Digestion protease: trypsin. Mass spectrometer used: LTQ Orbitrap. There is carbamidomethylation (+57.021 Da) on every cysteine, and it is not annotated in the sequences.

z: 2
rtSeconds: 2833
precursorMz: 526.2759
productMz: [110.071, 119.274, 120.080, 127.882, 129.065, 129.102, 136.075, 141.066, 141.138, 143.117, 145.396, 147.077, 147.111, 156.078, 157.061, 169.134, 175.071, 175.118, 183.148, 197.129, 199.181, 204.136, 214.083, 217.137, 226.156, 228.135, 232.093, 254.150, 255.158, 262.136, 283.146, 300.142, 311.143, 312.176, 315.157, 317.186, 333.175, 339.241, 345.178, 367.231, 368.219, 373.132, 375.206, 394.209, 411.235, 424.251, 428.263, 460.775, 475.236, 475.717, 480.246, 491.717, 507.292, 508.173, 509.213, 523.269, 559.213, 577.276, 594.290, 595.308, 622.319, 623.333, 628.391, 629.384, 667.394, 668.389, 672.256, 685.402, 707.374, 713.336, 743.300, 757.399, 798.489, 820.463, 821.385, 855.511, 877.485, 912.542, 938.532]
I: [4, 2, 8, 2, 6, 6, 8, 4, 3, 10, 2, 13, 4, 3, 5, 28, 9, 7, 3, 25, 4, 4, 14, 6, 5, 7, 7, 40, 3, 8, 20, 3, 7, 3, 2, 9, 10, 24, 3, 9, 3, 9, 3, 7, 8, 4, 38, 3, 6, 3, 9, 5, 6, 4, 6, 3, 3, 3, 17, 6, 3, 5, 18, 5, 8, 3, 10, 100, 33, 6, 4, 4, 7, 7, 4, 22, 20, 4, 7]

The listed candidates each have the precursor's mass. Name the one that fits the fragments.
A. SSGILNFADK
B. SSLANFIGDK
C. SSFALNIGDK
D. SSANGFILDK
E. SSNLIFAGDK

Result: A, SSGILNFADK. A count of matched b and y ions gives 11 for A, 4 for B, 4 for C, 4 for D and 4 for E.

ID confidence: 99%
Fragment annotation: y1 at 147.111; y2 at 262.136; y3 at 333.175; y4 at 480.246; y5 at 594.290; y6 at 707.374; y7 at 820.463; y8 at 877.485; b2 at 175.071; b3 at 232.093; b4 at 345.178; y1-H2O at 129.102; b2-H2O at 157.061; b3-H2O at 214.083; a2 at 147.077; internal-LNF at 375.206; immonium F at 120.080